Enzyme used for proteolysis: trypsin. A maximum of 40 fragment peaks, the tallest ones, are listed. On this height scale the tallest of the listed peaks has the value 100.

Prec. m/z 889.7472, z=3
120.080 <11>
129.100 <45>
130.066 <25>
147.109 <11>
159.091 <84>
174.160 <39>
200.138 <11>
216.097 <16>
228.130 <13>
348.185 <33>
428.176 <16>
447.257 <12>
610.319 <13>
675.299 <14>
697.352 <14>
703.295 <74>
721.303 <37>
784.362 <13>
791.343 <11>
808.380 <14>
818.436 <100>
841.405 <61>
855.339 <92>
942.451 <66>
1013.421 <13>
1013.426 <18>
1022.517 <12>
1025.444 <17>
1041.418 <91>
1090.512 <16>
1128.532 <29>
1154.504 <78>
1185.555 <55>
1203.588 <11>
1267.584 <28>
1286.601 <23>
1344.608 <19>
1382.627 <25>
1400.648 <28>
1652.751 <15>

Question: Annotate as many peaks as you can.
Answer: 348.185: y4, 447.257: y5 +V, 610.319: y6 +Y, 697.352: y7 +S, 841.405: y9 +GS, 942.451: y10 +T, 1128.532: y11 +W, 1185.555: y12 +G, 1286.601: y13 +T, 1400.648: y14 +N, 855.339: b8, 428.176: b8++, 1041.418: b9 +W, 1154.504: b10 +L, 1267.584: b11 +I, 1382.627: y14-H2O, 791.343: b8-CH4SO, 1090.512: b10-CH4SO, 1203.588: b11-CH4SO, 1013.426: a9, 216.097: internal NT, 159.091: immonium W

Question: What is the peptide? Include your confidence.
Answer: M[Oxidation]AEHNANAWLINTGWTGSSYVSGGK, probability 99%